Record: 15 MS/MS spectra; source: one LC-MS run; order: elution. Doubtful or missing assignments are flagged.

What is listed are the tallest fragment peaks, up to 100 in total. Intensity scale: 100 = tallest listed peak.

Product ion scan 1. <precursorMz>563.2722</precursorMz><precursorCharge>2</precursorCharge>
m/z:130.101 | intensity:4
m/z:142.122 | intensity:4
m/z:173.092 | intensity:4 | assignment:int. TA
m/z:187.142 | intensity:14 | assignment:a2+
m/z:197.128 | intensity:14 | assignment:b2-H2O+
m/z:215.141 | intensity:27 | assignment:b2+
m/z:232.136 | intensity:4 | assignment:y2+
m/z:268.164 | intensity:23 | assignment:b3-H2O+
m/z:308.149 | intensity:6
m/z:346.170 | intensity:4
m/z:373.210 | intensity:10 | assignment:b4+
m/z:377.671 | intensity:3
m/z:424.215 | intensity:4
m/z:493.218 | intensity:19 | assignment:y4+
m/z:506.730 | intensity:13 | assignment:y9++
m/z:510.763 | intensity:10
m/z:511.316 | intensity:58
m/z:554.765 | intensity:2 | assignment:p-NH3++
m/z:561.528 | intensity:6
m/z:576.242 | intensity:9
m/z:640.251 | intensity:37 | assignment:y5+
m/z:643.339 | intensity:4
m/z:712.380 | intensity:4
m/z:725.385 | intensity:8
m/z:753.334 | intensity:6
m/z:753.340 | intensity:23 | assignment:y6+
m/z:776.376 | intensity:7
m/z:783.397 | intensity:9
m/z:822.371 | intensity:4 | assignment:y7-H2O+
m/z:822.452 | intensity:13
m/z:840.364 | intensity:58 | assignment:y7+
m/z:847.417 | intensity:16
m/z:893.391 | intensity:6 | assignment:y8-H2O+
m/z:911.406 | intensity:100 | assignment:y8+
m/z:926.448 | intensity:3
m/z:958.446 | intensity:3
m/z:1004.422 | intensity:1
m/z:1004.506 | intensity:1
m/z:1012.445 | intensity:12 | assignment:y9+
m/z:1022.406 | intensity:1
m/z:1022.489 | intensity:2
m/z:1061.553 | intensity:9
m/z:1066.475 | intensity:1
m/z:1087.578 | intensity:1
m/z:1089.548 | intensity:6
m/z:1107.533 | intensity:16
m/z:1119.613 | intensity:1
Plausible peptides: {"LTASLM(ox)M(ox)NGR": "99%"}
Mods: oxidation on M6 and oxidation on M7; Observed mass: 1124.530 Da

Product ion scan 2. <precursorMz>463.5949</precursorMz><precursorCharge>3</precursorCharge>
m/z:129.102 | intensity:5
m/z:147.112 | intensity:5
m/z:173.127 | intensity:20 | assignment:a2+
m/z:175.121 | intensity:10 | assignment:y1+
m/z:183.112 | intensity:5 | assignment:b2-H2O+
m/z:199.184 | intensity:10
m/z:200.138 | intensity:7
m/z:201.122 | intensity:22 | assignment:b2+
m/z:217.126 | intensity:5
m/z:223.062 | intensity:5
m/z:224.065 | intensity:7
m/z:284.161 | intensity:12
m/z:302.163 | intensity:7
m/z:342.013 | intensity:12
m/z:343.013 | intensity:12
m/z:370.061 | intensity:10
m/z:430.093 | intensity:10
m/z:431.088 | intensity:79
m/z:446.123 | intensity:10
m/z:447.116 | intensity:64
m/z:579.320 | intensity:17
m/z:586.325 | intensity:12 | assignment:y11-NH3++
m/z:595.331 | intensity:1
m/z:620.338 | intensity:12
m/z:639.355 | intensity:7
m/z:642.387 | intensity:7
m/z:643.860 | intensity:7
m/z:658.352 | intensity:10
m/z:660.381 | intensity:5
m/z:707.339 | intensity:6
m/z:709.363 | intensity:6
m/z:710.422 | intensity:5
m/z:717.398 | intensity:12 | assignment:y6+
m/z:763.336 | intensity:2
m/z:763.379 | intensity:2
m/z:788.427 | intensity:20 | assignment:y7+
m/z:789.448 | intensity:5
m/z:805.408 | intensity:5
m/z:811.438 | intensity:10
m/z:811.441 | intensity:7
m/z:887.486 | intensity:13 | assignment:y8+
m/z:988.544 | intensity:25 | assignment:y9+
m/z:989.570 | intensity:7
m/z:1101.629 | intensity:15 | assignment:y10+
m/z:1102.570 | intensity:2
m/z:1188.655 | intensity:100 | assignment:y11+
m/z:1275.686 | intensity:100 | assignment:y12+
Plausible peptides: {"ISSLTVAIDKGER": "99%"}
Mods: none; Observed mass: 1387.763 Da

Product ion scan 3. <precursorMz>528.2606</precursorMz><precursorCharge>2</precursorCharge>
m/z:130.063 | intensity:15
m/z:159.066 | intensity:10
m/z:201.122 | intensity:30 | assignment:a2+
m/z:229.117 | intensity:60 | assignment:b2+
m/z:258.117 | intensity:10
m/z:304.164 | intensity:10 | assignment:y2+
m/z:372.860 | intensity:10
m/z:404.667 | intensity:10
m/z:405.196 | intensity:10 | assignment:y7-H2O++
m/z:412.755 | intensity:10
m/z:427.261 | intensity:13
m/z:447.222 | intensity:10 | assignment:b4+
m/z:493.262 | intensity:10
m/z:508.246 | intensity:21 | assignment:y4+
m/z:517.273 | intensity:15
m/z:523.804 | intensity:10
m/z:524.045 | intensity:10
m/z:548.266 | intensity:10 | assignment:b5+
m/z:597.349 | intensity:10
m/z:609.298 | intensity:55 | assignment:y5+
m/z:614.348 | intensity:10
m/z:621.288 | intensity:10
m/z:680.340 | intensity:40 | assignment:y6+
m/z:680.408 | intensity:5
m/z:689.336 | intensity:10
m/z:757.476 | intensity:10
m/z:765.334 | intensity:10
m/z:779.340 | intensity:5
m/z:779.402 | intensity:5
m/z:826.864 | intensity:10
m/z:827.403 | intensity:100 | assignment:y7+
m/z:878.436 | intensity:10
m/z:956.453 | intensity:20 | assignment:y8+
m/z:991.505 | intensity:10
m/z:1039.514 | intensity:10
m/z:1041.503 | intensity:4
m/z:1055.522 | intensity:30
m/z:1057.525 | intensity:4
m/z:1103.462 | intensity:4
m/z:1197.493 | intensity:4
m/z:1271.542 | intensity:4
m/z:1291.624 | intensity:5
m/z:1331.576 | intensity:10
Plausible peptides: {"VEFATGFER": "99%"}
Mods: none; Observed mass: 1054.507 Da

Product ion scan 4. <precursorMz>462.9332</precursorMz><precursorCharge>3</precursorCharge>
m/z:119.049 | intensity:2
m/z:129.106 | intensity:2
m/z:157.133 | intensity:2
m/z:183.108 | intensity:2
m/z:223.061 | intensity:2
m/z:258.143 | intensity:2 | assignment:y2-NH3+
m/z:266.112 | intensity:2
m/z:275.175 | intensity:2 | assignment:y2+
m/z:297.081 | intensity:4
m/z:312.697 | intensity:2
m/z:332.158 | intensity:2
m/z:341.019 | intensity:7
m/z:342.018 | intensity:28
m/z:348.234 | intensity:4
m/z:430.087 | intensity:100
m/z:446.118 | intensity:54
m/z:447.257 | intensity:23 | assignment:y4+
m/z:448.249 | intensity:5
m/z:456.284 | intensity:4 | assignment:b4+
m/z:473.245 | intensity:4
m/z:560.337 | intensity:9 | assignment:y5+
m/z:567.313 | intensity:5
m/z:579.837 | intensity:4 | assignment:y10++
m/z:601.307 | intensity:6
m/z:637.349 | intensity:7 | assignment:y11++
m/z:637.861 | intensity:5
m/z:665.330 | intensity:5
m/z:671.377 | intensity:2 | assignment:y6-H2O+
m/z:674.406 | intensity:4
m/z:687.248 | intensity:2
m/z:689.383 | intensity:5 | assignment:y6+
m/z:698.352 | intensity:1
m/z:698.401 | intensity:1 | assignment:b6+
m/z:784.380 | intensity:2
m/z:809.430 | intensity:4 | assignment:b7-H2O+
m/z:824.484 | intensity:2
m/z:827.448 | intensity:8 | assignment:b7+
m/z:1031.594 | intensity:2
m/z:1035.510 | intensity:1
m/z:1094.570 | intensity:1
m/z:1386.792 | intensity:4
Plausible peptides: {"LDKVIEEITAQK": "99%"}
Mods: none; Observed mass: 1385.778 Da

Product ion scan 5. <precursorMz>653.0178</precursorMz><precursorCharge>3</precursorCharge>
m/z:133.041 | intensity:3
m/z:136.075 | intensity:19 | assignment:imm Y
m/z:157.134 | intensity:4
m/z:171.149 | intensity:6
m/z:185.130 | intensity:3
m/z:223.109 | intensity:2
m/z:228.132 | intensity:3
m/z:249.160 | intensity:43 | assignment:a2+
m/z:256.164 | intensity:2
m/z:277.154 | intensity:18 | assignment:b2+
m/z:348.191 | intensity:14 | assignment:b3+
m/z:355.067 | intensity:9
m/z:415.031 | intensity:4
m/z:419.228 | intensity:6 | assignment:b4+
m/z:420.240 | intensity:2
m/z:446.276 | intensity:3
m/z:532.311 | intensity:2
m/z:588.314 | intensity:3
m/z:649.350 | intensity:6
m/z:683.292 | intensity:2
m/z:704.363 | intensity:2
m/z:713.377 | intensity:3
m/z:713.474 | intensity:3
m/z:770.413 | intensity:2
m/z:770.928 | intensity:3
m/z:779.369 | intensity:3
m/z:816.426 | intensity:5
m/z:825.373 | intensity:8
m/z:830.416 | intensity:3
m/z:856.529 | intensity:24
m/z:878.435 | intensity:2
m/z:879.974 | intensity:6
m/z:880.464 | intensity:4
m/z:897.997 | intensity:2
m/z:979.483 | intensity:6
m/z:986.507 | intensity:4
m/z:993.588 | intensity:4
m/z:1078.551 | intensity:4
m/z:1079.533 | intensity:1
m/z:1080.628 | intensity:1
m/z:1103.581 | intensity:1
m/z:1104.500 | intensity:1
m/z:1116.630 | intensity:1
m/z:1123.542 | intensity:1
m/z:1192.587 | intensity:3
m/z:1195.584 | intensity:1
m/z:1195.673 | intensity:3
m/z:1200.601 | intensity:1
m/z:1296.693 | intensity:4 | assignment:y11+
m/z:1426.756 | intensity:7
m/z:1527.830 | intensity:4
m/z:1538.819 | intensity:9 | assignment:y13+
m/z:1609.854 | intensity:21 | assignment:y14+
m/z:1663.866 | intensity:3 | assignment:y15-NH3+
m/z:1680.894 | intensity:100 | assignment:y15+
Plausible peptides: {"LYAAELILDNQLHQTSK": "90%"}
Mods: none; Observed mass: 1956.032 Da

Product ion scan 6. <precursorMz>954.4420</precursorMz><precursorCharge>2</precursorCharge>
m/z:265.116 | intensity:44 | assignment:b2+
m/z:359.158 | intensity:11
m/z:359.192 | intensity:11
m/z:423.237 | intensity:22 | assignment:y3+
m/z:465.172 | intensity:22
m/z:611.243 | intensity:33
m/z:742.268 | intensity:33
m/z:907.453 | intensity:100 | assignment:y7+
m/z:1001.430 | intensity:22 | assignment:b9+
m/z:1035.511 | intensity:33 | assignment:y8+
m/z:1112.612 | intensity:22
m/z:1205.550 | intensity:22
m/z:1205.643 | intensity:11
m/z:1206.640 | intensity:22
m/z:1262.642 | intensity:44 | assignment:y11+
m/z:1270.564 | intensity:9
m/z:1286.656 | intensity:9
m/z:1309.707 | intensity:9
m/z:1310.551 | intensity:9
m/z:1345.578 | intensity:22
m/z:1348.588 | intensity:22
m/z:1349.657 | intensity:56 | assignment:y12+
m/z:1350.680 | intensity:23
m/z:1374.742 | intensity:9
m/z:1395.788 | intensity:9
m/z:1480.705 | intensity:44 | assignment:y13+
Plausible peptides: {"TYYMSGGIQPC(cam)NITFR": "90%"}
Mods: carbamidomethylation on C11; Observed mass: 1906.869 Da

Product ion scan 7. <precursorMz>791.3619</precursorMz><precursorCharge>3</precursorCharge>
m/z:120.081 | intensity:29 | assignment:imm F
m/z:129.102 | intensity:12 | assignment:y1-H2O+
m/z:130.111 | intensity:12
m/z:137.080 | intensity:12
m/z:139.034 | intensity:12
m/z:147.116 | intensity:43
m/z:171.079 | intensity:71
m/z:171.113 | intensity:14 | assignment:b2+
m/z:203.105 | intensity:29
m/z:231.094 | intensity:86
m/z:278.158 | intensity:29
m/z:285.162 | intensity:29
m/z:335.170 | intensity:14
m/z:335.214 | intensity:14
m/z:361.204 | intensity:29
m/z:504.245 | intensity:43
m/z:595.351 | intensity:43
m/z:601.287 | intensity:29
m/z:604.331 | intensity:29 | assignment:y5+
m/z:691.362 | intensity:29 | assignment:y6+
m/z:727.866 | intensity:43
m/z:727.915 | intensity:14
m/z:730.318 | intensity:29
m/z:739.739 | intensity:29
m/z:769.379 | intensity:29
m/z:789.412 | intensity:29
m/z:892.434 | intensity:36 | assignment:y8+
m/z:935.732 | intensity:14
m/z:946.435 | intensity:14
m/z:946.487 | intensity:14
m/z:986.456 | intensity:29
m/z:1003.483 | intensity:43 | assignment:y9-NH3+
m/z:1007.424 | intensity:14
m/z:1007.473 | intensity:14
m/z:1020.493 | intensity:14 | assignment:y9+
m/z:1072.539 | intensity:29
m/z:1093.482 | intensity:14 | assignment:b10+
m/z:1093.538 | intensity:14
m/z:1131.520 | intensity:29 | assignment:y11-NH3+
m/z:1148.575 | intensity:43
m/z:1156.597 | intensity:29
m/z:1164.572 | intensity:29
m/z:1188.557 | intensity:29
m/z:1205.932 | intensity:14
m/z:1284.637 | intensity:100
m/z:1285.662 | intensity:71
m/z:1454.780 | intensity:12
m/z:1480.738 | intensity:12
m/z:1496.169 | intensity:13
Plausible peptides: {"IGDPFAEDTFMGAQNSSTQLDK": "90%"}
Mods: none; Observed mass: 2371.064 Da

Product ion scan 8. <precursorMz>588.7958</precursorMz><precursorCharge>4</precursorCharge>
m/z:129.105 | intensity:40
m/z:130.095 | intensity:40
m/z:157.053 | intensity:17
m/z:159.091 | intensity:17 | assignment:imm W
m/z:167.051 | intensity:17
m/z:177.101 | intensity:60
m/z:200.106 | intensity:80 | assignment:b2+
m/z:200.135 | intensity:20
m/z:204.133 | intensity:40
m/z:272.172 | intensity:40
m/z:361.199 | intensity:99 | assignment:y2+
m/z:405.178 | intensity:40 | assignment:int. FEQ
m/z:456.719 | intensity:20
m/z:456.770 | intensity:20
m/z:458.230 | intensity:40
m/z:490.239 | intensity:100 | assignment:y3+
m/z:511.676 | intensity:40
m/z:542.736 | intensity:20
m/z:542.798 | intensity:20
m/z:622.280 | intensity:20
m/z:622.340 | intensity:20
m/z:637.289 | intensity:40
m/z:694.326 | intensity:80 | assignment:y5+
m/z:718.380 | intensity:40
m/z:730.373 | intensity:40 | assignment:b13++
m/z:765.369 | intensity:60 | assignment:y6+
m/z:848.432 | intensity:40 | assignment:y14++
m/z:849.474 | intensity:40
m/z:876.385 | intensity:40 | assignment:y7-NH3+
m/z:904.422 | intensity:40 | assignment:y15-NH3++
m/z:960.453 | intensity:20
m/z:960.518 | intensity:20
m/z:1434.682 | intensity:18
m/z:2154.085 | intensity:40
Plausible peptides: {"AQAEKEGLDKIFEQAGFEWR": "90%"}
Mods: none; Observed mass: 2351.154 Da

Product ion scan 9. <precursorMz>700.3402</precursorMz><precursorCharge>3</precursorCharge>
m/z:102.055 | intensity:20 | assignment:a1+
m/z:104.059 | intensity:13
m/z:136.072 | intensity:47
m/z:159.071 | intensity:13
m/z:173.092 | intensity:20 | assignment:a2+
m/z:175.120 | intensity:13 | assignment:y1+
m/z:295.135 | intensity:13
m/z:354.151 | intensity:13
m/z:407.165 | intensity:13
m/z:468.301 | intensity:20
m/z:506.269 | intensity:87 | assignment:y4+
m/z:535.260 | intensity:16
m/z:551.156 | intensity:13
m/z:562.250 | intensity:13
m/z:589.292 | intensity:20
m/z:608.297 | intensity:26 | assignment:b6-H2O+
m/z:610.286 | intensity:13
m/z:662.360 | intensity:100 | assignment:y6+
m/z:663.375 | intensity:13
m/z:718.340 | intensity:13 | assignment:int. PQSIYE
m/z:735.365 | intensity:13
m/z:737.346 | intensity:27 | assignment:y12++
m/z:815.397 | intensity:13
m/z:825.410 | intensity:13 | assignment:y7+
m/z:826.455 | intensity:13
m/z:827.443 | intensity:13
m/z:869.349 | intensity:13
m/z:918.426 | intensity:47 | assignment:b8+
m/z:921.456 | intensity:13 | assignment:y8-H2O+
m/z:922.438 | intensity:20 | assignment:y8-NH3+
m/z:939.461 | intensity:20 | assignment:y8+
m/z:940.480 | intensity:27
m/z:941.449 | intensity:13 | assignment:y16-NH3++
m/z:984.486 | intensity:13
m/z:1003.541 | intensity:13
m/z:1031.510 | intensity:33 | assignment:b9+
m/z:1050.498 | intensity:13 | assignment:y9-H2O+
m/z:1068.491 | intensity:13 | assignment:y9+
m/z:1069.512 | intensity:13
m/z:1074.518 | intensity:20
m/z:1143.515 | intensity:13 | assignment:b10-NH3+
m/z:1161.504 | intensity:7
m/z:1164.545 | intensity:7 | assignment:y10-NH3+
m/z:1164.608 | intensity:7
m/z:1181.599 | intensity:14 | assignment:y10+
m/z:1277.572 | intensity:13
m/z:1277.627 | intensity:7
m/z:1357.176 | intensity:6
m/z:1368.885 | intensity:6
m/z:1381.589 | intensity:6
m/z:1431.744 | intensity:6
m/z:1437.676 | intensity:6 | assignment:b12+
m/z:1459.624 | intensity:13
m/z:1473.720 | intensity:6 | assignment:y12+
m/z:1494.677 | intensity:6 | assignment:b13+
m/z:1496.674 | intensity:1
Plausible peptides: {"EAPQSIYELENYGVPFSR": "99%"}
Mods: none; Observed mass: 2097.999 Da

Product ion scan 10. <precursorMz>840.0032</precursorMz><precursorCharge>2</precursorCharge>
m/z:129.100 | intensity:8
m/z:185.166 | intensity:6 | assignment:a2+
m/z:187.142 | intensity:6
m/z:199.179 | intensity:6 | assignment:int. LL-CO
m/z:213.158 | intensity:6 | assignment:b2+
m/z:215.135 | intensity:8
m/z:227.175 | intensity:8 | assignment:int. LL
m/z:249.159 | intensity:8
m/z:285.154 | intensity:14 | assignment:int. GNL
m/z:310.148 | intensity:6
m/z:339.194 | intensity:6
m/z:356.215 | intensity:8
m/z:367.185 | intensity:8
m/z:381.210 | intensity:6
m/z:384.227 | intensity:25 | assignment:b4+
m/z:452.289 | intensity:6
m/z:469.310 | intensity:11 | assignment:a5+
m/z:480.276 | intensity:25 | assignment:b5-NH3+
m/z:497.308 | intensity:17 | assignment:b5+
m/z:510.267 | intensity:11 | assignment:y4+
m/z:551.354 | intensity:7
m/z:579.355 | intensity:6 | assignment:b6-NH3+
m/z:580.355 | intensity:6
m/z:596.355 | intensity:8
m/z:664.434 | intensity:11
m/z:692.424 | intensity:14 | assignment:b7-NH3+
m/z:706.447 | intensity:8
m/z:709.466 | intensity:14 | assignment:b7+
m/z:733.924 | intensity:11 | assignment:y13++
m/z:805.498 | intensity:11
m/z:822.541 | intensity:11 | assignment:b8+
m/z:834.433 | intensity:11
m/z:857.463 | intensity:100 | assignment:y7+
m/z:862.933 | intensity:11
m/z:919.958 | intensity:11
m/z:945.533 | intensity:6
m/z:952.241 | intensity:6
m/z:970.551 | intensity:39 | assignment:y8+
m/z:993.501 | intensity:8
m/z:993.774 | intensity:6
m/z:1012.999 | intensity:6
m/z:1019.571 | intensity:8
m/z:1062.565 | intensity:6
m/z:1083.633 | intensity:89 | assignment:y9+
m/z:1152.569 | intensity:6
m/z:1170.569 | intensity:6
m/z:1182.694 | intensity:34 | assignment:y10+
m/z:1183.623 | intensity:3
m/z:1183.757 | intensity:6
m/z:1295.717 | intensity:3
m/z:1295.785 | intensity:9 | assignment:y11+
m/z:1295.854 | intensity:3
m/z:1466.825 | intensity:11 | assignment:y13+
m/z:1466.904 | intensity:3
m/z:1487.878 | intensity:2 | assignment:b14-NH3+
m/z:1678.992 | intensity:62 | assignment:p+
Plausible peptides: {"LVGNLVLLPLHTSFR": "99%"}
Mods: none; Observed mass: 1677.992 Da

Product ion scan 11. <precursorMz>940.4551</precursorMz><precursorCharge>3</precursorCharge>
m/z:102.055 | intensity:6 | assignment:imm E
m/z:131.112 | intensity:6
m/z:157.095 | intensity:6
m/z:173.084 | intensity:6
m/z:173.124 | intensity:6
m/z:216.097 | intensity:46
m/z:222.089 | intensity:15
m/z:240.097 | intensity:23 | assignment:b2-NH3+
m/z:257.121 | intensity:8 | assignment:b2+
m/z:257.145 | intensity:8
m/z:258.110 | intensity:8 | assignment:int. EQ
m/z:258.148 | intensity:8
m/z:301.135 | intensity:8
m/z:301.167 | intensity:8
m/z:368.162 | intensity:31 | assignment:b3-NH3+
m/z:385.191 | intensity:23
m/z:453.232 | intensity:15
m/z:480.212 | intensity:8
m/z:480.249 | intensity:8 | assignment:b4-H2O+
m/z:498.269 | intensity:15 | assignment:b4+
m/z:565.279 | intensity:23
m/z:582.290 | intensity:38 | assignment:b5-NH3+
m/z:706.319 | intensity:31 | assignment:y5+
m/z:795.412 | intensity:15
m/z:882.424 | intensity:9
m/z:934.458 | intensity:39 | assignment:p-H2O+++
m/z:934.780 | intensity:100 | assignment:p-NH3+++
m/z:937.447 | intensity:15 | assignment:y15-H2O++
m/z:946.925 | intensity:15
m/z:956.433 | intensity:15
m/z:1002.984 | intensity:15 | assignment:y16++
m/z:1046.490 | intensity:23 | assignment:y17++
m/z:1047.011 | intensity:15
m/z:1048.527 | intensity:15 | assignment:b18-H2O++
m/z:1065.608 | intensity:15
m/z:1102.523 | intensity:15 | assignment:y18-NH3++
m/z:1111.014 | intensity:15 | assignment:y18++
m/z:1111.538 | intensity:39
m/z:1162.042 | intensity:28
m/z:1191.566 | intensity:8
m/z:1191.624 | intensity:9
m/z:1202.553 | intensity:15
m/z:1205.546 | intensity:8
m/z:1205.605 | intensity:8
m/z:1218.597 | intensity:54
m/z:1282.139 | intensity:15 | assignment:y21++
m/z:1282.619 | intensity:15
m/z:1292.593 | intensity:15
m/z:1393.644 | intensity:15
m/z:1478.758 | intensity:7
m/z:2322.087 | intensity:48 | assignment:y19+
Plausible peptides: {"QQQITESIEQLETSTFHIDEWTR": "90%"}
Mods: none; Observed mass: 2818.343 Da

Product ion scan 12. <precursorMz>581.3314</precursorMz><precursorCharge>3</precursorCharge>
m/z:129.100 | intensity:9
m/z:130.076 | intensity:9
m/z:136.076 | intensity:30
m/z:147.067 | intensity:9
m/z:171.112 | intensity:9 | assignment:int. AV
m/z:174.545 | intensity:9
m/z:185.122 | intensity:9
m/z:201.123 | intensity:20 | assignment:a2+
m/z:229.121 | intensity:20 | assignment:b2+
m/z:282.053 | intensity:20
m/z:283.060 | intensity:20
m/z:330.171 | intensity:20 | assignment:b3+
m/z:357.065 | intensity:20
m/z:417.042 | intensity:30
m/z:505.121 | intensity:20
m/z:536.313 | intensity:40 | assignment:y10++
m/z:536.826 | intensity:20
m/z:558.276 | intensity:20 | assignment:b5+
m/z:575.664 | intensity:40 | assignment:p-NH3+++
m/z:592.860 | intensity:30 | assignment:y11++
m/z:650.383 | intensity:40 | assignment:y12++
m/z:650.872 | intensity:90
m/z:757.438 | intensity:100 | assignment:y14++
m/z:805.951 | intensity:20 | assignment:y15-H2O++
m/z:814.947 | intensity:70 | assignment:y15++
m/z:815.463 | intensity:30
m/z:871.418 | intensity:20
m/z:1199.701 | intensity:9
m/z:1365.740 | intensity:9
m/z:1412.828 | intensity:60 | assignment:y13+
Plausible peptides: {"LDTIDISAVIAEAVRR": "90%"}
Mods: none; Observed mass: 1740.972 Da

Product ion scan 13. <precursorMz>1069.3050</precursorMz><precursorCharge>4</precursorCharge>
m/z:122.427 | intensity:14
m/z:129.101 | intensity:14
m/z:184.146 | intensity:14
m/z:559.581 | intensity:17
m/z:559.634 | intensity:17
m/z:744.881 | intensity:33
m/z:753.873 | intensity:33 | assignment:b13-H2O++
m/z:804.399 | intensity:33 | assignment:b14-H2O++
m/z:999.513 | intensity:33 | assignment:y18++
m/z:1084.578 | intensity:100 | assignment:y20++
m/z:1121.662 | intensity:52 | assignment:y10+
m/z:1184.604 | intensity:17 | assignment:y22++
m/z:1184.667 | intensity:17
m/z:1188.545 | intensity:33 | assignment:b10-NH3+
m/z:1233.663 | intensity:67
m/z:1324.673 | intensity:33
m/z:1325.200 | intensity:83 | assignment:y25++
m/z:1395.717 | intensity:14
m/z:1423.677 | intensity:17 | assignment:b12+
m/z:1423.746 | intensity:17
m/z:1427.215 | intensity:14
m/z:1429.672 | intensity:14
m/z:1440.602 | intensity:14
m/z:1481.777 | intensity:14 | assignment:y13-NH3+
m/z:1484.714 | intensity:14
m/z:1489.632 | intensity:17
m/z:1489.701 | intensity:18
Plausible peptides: {"QLAYAERFPEFATTPSPSLLGPSSDLFDDIVSPPVTRPR": "60%", "anything else": "40%"}
Observed mass: 4273.191 Da

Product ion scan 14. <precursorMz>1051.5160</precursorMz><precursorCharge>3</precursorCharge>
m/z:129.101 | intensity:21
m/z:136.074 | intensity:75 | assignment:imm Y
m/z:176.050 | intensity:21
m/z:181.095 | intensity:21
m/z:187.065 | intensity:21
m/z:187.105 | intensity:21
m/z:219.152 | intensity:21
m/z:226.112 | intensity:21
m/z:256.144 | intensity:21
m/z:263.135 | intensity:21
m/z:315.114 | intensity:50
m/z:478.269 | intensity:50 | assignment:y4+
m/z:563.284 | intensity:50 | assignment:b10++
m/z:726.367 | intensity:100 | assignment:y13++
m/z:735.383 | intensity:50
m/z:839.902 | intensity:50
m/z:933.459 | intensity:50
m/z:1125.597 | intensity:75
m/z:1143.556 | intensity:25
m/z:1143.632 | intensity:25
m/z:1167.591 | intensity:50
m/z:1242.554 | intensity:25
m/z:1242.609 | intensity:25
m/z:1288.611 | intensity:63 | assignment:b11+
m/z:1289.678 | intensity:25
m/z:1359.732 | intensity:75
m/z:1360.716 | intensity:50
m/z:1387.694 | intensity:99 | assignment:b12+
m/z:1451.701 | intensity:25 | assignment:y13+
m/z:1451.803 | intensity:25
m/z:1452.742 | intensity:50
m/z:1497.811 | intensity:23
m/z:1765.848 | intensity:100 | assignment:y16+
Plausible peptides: {"GC(cam)DRLIPVDVYVPGC(cam)PPTAEALMYGVFR": "60%", "anything else": "40%"}
Observed mass: 3151.526 Da

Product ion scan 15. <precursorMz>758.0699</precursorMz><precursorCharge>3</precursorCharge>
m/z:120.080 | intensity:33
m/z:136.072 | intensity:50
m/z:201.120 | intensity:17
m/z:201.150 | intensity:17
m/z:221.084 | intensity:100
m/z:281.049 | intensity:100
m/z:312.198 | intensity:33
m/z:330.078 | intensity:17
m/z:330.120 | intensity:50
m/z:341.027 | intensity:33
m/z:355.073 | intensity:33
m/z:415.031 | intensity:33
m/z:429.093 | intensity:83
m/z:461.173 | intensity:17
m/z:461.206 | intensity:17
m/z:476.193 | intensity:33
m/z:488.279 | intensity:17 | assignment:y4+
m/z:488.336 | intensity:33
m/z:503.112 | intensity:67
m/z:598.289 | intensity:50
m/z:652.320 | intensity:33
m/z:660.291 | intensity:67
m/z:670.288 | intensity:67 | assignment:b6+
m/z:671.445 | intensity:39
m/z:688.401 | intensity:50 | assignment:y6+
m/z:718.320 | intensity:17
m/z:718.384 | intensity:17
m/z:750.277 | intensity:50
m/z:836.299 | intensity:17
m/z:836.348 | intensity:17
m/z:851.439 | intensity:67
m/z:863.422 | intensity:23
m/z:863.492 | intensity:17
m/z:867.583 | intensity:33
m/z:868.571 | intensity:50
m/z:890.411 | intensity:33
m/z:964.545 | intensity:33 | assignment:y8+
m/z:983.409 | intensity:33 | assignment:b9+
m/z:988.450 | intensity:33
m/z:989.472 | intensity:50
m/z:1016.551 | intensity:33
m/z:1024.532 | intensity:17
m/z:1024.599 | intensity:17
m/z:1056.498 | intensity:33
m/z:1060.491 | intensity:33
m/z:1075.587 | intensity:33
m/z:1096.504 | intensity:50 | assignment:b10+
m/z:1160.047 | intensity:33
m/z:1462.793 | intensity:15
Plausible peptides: {"C(cam)SVEPPPESLVILYLSEIAR": "90%"}
Mods: carbamidomethylation on C1; Observed mass: 2271.188 Da

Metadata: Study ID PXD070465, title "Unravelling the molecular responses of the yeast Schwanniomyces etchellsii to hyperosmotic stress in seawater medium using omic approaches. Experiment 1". Sample conditions: organism: Schwanniomyces etchellsii; strain: CECT 11406; material: yeast cells. Protease used: trypsin. Acquisition was done on TripleTOF 6600+.